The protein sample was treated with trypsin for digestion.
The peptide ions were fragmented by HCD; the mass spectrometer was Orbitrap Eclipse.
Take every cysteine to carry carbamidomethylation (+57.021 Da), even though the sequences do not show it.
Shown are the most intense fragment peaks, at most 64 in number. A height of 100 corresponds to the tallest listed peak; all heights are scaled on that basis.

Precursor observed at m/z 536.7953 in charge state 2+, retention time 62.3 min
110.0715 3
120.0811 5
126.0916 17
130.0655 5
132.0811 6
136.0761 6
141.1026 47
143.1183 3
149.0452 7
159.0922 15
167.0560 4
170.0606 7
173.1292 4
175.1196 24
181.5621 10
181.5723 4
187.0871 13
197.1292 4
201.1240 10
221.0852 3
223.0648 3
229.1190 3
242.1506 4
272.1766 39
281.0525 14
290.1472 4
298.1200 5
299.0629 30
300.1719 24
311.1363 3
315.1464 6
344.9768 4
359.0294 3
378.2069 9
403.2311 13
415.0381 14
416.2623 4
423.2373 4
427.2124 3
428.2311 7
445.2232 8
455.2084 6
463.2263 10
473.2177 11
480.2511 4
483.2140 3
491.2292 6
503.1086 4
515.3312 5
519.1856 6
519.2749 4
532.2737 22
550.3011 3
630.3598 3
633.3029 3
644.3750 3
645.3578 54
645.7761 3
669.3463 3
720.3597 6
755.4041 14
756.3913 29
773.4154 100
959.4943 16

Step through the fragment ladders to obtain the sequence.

A neutral mass of 1071.576 Da follows from the precursor at m/z 536.7953 with charge 2+.

y ladder from the C-terminus, baseline water + proton = 19.018:
y1 175.1196: +156.1018 = R
y2 290.1472: +115.0276 = D
y3 403.2311: +113.0839 = L/I
y4 532.2737: +129.0426 = E
y5 645.3578: +113.0841 = L/I
y6 773.4154: +128.0576 = Q
y7 959.4943: +186.0789 = W
From: last y ion; to: whole peptide (MH+); difference: 113.09 = L/I

Reading the b ions from the N-terminus, with a proton (1.007) as the start:
b2 300.1719: +299.1646 = a gap, perhaps L/I + W
b3 428.2311: +128.0592 = Q

The assignment is LWQLELDR, and calculation gives its mass as 1071.571 Da. Telling L from I takes more than these masses.

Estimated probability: 99%
Peak labels: 175.1196 [y1 +R], 290.1472 [y2 +D], 403.2311 [y3 +L], 532.2737 [y4 +E], 645.3578 [y5 +L], 773.4154 [y6 +Q], 959.4943 [y7 +W], 480.2511 [y7²⁺], 300.1719 [b2 +LW], 428.2311 [b3 +Q], 755.4041 [y6-H2O], 756.3913 [y6-NH3], 378.2069 [y6-H2O²⁺], 272.1766 [a2], 201.1240 [int LD-CO], 229.1190 [int LD], 242.1506 [int QL], 315.1464 [int WQ], 159.0922 [imm(W)]